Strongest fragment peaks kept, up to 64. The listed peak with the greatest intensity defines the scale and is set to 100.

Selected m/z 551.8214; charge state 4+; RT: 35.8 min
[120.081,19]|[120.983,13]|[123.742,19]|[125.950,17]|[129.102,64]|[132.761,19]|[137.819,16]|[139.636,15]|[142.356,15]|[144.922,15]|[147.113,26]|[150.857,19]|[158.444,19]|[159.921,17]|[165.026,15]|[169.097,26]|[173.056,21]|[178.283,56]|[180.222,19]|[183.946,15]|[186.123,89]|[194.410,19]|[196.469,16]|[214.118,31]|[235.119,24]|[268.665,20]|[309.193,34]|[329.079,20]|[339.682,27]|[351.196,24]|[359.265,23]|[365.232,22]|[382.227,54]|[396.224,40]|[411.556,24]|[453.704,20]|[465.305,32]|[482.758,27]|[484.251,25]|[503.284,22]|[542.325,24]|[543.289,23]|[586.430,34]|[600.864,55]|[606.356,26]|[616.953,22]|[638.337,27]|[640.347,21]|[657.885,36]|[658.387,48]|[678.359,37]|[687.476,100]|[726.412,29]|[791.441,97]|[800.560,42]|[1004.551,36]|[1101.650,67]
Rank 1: VKHPSEIVNVGDEITVKVLK (firm)
Chemical formula: C99H170N26O30 | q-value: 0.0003 | Source protein: Small ribosomal subunit protein bS1 (rpsA, P0AG69) | Position in protein: 228-247
Fragment ions: 129.102: y1-H2O | 147.113: y1 | 173.056: GD internal | 186.123: VN-CO internal | 214.118: VN internal | 235.119: HP internal | 339.682: b6^2+ | 359.265: y3 | 365.232: b3 | 396.224: b7^2+ | 465.305: y8^2+ | 542.325: y10-H2O^2+ | 586.430: y5 | 600.864: y11^2+ | 638.337: b12^2+ | 657.885: y12^2+ | 658.387: y12^2+ isotope | 678.359: b6 | 687.476: y6 | 791.441: b7 | 800.560: y7 | 1004.551: b9 | 1101.650: y10

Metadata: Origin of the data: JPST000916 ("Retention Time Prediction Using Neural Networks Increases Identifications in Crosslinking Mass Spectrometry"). The biological source of the sample is Escherichia coli. The sample: material: Fanconi anaemia monoubiquitin ligase complex; extract: SCX fractionation; fraction: SCX 25 to 28. Digestion was done with trypsin. Acquired on Q Exactive.